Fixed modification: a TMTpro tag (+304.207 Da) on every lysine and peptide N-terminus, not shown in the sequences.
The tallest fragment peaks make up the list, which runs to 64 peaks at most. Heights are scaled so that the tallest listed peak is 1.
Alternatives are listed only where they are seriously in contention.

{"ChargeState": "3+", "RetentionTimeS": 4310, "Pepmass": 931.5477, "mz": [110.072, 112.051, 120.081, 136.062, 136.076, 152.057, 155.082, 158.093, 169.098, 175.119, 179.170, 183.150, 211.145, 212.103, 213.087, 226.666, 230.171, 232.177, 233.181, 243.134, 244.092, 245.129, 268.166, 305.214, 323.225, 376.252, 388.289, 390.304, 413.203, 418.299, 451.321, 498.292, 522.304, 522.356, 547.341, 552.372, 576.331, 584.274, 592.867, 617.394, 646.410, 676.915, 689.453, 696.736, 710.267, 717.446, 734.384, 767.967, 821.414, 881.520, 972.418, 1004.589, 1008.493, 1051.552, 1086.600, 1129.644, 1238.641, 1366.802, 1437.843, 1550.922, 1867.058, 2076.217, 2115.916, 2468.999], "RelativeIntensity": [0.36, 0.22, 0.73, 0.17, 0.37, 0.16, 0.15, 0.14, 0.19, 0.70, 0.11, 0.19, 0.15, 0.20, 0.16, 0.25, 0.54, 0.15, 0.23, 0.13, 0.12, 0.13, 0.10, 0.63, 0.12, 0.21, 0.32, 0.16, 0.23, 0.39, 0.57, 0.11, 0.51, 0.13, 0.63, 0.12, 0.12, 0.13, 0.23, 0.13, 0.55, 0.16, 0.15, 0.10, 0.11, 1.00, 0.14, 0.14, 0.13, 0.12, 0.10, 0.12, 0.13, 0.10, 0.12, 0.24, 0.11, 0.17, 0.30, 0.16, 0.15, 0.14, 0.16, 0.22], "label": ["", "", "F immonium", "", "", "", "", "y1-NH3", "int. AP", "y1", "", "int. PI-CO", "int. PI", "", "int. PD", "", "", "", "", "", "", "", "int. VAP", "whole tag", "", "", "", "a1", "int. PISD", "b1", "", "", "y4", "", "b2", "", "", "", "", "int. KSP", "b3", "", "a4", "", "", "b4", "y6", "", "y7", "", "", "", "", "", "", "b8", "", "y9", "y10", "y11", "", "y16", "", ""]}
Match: LEVAPISDIIAIKSPDTFVR
Reliability: near certain, 99%
Other possibilities: none close
PTMs: only the fixed ones
Chemical formula: C116[13C]14H216N26[15N]4O36
Calculated mass: 2791.6345 Da
Error: -4.7 ppm
Backbone bonds with an ion: 12 of 19
Protein match: Electron transfer flavoprotein subunit alpha, mitochondrial (ETFA, P13804)
Residues: 127-146
Measured neutral mass: 2791.621 Da
Order taken from the database: P5-D8, I12-K13, P15-D16, T17-V19

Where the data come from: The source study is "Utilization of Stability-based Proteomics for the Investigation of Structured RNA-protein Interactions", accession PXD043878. Species sampled: Homo sapiens. Sample conditions: strain: LNCaP; material: nuclear lysate. Proteolysis was carried out with trypsin. Fragmentation by HCD; spectra measured on Orbitrap Exploris 480.